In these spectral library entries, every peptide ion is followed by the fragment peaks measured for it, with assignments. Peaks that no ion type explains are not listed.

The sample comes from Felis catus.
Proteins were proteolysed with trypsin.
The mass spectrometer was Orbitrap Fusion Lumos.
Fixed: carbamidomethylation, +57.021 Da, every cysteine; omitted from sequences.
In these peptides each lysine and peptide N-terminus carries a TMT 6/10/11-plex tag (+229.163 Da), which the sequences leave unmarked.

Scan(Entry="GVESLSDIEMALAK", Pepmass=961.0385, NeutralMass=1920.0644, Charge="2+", data=[(230.17, 81.1, "intact tag"), (376.28, 61.8, "y1"), (386.26, 24.5, "b2"), (429.30, 22.1, "y2-H2O"), (447.31, 43.8, "y2"), (515.30, 38.2, "b3"), (560.40, 27.7, "y3"), (602.33, 32.5, "b4"), (715.42, 23.8, "b5"), (917.47, 100.0, "b7"), (952.03, 25.2, "prec-H2O++"), (1004.60, 27.6, "y7"), (1030.56, 22.1, "b8"), (1159.60, 47.2, "b9"), (1290.64, 29.9, "b10"), (1361.67, 33.6, "b11")])
P(correct): 99%